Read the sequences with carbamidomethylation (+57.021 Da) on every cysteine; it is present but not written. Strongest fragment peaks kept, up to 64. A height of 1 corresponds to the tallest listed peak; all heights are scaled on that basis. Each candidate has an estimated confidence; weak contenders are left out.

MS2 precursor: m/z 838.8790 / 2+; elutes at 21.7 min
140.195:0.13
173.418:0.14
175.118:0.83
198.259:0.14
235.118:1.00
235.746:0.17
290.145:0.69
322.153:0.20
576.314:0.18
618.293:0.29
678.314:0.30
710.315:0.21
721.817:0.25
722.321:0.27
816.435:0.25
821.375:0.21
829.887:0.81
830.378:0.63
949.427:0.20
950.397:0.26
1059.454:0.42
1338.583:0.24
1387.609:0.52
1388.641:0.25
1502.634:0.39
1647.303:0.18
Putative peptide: PHSPQYPHDGRDDR (prob. 0.90)
Mods: none; Molecular formula: C70H101N25O24; From protein: 5,6-dihydroxyindole-2-carboxylic acid oxidase (TYRP1, P17643); Protein positions: 74-87; Neutral mass: 1675.743 Da
What each peak is: 175.118 is y1, 235.118 is b2, 290.145 is y2, 322.153 is b3, 618.293 is y5, 721.817 is y12++, 722.321 is y12++ M+1, 949.427 is y8-H2O, 950.397 is y8-NH3, 1059.454 is b9, 1338.583 is y11-NH3, 1387.609 is b12, 1502.634 is b13

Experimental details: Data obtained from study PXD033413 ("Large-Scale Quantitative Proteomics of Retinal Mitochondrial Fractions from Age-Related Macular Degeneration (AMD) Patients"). The sample under study is from Homo sapiens. Experimental condition: material: retinal pigment epithelium, organelle-enriched fraction; clinical group: early AMD (Minnesota Grading System stage 2). Protease for the digest: trypsin. The measurements were made on Orbitrap Fusion Lumos.